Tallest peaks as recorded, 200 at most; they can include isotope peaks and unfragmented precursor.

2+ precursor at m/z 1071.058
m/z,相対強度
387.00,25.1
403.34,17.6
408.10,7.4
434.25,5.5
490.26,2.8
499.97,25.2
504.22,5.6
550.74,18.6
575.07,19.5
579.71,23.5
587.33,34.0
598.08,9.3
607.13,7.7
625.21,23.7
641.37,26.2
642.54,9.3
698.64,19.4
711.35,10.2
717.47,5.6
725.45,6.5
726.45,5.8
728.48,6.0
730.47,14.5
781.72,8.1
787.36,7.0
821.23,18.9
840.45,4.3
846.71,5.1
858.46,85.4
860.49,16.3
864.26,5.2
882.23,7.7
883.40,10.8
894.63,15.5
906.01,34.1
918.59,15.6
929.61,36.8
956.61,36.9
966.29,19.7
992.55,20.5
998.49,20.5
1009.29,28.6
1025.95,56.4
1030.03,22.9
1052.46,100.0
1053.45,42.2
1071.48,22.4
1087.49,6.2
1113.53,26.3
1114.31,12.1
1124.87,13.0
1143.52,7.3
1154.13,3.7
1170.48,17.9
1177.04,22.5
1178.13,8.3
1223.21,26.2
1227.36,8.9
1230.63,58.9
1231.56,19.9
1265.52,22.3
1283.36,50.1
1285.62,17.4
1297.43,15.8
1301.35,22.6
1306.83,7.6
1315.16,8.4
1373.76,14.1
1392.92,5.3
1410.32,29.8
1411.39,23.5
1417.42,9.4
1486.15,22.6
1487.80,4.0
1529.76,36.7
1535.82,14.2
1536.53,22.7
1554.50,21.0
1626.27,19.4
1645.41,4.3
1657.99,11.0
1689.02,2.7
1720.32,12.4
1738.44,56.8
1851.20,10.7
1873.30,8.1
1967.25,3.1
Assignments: {"403.34": "y3", "587.33": "y5", "598.08": "b6", "730.47": "y6", "858.46": "y8", "883.40": "a9", "894.63": "b9-NH3", "929.61": "y9", "998.49": "b10", "1113.53": "b11", "1143.52": "y11", "1230.63": "y12", "1231.56": "y12+i", "1265.52": "b13-H2O", "1283.36": "b13", "1554.50": "b16"}
Top candidate: ALINADELASDVAGAE[Methyl]ALLDR - good
Mods: methylation on E16
Elemental formula: C91H153N25O34
Calculated monoisotopic mass: 2140.1012 Da
Share of listed intensity explained: 27%
Source protein: Spectrin alpha chain, non-erythrocytic 1 (SPTAN1, Q13813)
Protein positions: 382-402
Neutral mass: 2140.101 Da
Order not shown by the fragments: A1-D6, E7-A9, G14-A15, A17-L18, L19-R21

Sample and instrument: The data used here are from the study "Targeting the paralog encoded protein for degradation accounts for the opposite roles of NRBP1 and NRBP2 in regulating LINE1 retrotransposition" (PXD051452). Source species: Homo sapiens. Conditions of this sample: strain: MCF-7; material: cells; extract: immunoprecipitate, in-gel trypsin digest. Protease for the digest: trypsin. MS2 resolution: low (0.5 m/z tolerance).